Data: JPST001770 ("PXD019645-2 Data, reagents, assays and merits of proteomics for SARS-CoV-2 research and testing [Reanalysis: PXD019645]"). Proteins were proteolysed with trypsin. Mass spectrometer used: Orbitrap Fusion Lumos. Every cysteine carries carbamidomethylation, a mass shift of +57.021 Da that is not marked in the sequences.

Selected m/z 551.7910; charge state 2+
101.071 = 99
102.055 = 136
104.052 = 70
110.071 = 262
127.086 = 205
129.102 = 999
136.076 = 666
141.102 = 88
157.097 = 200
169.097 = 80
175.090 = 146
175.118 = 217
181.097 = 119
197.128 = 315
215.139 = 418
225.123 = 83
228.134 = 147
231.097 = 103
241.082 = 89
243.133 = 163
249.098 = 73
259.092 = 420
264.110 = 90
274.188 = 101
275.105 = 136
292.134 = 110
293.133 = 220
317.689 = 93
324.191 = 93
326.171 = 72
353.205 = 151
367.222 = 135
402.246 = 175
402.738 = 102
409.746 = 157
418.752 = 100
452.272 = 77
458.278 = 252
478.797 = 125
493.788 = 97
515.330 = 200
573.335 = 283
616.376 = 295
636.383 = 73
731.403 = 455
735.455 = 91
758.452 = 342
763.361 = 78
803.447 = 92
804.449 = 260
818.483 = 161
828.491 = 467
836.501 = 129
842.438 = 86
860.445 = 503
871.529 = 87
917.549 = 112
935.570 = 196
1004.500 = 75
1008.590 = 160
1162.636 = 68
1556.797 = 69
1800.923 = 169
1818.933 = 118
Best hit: ELEDTLQVR (99%)
PTMs: none | Elemental formula: C46H79N13O18 | Monoisotopic mass: 1101.5666 Da | Matched intensity: 25% | Bond coverage: 7 of 8 | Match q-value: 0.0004 | Measured neutral mass: 1101.567 Da
What each peak is: 101.071 (Imm-Q), 102.055 (a1), 175.118 (y1), 215.139 (a2), 225.123 (b2-H2O), 243.133 (b2), 274.188 (y2), 402.246 (y3), 515.330 (y4), 616.376 (y5), 731.403 (y6), 842.438 (y7-H2O), 860.445 (y7)